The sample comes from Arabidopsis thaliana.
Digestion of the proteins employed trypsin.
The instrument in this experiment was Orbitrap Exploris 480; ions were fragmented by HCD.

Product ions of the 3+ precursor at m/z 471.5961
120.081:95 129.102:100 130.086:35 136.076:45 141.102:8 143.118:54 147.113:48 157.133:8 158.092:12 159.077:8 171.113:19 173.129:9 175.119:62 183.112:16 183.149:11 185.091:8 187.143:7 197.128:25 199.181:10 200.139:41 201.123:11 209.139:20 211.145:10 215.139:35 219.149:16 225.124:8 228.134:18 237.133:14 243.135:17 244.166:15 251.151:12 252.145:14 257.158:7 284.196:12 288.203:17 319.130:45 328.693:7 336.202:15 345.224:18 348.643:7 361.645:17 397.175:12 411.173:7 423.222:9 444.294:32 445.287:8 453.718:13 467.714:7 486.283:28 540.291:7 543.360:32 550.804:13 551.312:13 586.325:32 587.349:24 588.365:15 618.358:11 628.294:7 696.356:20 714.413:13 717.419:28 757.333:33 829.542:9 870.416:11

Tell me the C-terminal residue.
That is arginine (R).

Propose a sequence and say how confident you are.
{"KPSAEDEIVVAVR": "99%"}

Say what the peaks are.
{"y1": 175.119, "y3": 345.224, "y4": 444.294, "y5": 543.360, "y10++": 550.804, "b6": 628.294, "b7": 757.333, "b8": 870.416, "y1-NH3": 158.092, "y2-NH3": 257.158}

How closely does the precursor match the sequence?
Theoretical m/z 471.5963; mass error -0.4 ppm.